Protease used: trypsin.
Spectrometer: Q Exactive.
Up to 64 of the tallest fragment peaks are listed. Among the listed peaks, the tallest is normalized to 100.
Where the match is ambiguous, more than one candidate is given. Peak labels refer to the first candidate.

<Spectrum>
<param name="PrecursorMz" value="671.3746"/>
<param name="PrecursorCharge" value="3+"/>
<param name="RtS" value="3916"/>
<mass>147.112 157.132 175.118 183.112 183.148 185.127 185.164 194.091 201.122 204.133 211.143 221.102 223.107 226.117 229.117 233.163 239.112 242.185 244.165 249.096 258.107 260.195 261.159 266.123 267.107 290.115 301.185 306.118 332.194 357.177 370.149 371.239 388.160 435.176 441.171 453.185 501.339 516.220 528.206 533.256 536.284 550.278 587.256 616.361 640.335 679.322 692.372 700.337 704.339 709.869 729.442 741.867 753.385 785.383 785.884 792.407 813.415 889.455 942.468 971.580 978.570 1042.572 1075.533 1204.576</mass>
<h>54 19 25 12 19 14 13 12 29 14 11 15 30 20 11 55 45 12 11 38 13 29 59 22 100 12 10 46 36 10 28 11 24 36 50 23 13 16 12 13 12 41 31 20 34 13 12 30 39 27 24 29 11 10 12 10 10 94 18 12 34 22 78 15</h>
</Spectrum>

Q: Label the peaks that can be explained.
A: y1 at 147.112; b5 at 587.256; a2 at 223.107; b6 at 700.337; y2 at 260.195; b3-H2O at 370.149; b3 at 388.160; y7 at 729.442; y6 at 616.361; b8 at 942.468; b4 at 516.220; int DAA at 258.107; y5 at 501.339; y9 at 971.580; y2-H2O at 242.185; int DAAV at 357.177; b7 at 813.415

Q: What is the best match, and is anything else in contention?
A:
1. SYHQAILEVNKLDAAVLK - 99%
Apparently also in the isolation window: HEWPIEPFMR (2+, m/z 671.32): y1 at 175.118; b2 at 267.107; b3 at 453.185; y4 at 550.278; y5 at 679.322; y6 at 792.407; y7 at 889.455; y8 at 1075.533; y9 at 1204.576